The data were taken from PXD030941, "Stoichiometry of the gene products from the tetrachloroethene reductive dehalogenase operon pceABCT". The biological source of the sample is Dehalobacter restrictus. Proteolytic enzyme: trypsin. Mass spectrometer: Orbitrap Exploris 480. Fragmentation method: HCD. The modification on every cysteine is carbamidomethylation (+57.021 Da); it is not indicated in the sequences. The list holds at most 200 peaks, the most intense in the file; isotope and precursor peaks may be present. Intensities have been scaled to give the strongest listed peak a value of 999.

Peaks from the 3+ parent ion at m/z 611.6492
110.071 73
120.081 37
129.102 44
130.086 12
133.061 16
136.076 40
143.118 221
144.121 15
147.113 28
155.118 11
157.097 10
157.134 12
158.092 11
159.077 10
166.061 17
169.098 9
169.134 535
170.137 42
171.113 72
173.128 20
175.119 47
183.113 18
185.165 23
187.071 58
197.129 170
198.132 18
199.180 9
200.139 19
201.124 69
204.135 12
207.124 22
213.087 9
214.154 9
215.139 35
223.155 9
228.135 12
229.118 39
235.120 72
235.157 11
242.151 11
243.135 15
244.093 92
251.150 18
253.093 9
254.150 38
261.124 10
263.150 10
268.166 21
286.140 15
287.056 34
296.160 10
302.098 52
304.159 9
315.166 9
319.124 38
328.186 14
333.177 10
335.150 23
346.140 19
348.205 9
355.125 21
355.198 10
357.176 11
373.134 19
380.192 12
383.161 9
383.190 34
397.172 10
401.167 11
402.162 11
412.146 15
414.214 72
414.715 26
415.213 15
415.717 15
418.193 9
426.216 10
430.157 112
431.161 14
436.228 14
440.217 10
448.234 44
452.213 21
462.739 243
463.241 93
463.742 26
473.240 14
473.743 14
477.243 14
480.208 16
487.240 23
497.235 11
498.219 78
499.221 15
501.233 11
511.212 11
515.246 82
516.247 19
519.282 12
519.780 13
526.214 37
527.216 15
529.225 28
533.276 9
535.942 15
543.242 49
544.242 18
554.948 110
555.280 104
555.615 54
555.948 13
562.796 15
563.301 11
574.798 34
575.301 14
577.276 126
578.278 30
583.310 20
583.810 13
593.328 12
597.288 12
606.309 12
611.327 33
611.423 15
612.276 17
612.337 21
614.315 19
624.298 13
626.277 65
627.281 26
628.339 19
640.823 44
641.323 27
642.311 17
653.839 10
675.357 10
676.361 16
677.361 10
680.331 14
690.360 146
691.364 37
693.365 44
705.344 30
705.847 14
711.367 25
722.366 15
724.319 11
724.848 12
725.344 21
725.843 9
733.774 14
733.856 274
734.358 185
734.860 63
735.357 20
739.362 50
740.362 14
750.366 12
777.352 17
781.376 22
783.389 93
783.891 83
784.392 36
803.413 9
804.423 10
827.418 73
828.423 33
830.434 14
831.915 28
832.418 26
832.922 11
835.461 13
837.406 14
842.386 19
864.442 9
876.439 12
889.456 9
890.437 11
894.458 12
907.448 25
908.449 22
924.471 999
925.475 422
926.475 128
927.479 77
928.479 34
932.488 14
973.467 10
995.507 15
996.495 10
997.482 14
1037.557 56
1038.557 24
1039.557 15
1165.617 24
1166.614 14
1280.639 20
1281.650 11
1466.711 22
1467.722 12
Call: AVPVGEDQIPHIELCR (0.99)
PTMs: only the fixed ones
Theoretical neutral mass: 1831.9251 Da
Precursor error: +0.4 ppm
Share of listed intensity explained: 78%
Bonds covered: 14 of 15
Neutral mass: 1831.926 Da
Residues whose order the peaks leave open: A1-V2
Fragment matches: 175.119 [y1] | 335.150 [y2] | 448.234 [y3] | 577.276 [y4] | 690.360 [y5] | 827.418 [y6] | 414.214 [y6^2] | 924.471 [y7] | 462.739 [y7^2] | 1037.557 [y8] | 519.282 [y8^2] | 1165.617 [y9] | 583.310 [y9^2] | 1280.639 [y10] | 640.823 [y10^2] | 705.344 [y11^2] | 1466.711 [y12] | 733.856 [y12^2] | 783.389 [y13^2] | 831.915 [y14^2] | 554.948 [y14^3] | 171.113 [b2] | 268.166 [b3] | 158.092 [y1-NH3] | 907.448 [y7-NH3] | 574.798 [y9-NH3^2] | 724.848 [y12-H2O^2] | 725.344 [y12-NH3^2] | 143.118 [a2] | 129.102 [int(VG-CO)] | 157.097 [int(VG)] | 159.077 [int(GE-CO)] | 169.134 [int(VP-CO)] | 187.071 [int(GE)] | 197.129 [int(VP)] | 207.124 [int(PH-CO)] | 214.154 [int(QI-CO)] | 215.139 [int(IE-CO)] | 223.155 [int(HI-CO)] | 235.120 [int(PH)] | 242.151 [int(QI)] | 243.135 [int(IE)] | 244.093 [int(DQ)] | 251.150 [int(HI)] | 254.150 [int(PVG)] | 286.140 [int(VGE)] | 302.098 [int(GED)] | 348.205 [int(IPH)] | 355.125 [int(EDQ-H2O)] | 357.176 [int(DQI)] | 373.134 [int(EDQ)] | 380.192 [int(HIE)] | 383.190 [int(PVGE)] | 401.167 [int(VGED)] | 430.157 [int(GEDQ)] | 477.243 [int(PHIE)] | 498.219 [int(PVGED)] | 516.247 [int(IELC)] | 626.277 [int(PVGEDQ)] | 110.071 [H immonium] | 144.121 [a2+i] | 170.137 [int(VP-CO)+i] | 198.132 [int(VP)+i] | 414.715 [y6^2+i] | 415.213 [y6^2+2i] | 415.717 [y6^2+3i] | 431.161 [int(GEDQ)+i] | 463.241 [y7^2+i] | 463.742 [y7^2+2i] | 499.221 [int(PVGED)+i] | 519.780 [y8^2+i] | 555.280 [y14^3+i] | 555.615 [y14^3+2i] | 555.948 [y14^3+3i] | 575.301 [y9-NH3^2+i] | 578.278 [y4+i] | 583.810 [y9^2+i] | 627.281 [int(PVGEDQ)+i] | 641.323 [y10^2+i] | 691.364 [y5+i] | 705.847 [y11^2+i] | 725.843 [y12-NH3^2+i] | 734.358 [y12^2+i] | 734.860 [y12^2+2i] | 735.357 [y12^2+3i] | 783.891 [y13^2+i] | 784.392 [y13^2+2i] | 828.423 [y6+i] | 832.418 [y14^2+i] | 832.922 [y14^2+2i] | 908.449 [y7-NH3+i] | 925.475 [y7+i] | 926.475 [y7+2i] | 927.479 [y7+3i] | 1038.557 [y8+i] | 1039.557 [y8+2i] | 1166.614 [y9+i] | 1281.650 [y10+i] | 1467.722 [y12+i]
Another precursor seems to contribute: MTHISTGGGASLEFLEGK, 3+, precursor 612.31. Ions: 147.113 [y1] | 204.135 [y2] | 333.177 [y3] | 593.328 [y5] | 722.366 [y6] | 835.461 [y7] | 842.386 [b9]